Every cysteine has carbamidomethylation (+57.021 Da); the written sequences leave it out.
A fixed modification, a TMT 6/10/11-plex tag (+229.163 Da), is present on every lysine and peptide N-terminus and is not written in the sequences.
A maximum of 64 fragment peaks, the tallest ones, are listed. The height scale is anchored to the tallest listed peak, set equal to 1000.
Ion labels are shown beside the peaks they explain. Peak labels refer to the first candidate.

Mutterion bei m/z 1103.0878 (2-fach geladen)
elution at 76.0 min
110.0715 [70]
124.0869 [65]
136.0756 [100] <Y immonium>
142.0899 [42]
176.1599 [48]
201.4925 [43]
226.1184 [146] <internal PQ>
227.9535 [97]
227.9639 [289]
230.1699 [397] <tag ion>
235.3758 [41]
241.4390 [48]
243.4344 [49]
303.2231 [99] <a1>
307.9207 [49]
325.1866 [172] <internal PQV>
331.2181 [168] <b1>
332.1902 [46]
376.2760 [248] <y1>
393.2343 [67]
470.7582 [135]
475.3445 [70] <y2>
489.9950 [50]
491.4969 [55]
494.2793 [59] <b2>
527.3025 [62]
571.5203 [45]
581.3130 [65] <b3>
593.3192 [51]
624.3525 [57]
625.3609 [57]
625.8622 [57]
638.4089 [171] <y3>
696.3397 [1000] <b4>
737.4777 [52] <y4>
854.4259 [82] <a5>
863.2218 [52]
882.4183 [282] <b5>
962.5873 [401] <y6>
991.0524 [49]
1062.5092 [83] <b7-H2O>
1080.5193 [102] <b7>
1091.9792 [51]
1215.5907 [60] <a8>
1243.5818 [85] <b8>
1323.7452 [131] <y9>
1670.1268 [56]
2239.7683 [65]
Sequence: TYSDWPTYPQVYVK, 0.99
Modified residues: only the fixed ones
Matched intensity: 69%
Backbone bonds with an ion: 11 of 13
Source protein: LD40224p (Grx3, Q9VJZ6)
Measured neutral mass: 2204.161 Da
Order not fixed by the main ion series: P6-T7, P9-Q10

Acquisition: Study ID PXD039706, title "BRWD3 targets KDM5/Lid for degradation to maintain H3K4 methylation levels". The sample analysed here came from Drosophila melanogaster. Sample details: material: embryos; time: 18-24 h after egg laying; extract: anti-HA immunoprecipitation; mixed conditions: BRWD3-HA IP and Oregon-R control IP, 3 replicates each. enzyme=trypsin. Acquired on Orbitrap Fusion with HCD.